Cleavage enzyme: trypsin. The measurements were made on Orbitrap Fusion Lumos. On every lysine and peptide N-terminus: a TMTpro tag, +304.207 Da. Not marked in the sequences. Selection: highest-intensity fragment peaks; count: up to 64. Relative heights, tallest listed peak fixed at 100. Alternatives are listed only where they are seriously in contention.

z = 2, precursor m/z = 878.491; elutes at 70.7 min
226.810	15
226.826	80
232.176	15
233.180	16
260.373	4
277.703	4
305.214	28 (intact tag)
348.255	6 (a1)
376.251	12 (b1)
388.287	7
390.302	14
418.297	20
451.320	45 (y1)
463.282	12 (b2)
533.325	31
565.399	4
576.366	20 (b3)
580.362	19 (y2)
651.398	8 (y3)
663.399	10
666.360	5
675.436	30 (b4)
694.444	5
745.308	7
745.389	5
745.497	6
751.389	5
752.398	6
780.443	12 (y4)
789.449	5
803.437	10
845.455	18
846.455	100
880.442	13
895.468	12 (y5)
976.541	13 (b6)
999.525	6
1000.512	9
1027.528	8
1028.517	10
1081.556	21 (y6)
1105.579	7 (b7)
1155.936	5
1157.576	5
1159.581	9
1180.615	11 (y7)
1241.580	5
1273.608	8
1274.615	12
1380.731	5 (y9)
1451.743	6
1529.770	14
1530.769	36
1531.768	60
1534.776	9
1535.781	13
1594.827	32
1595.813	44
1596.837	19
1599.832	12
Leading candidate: ASLVWDEAQ[Deamidated]K - near certain
PTMs: deamidation on Q9
Molecular formula: C67[13C]14H128N14[15N]4O24
Matched intensity: 27%
Backbone bonds with an ion: 9 of 9
Measured neutral mass: 1754.967 Da
Order taken from the database: none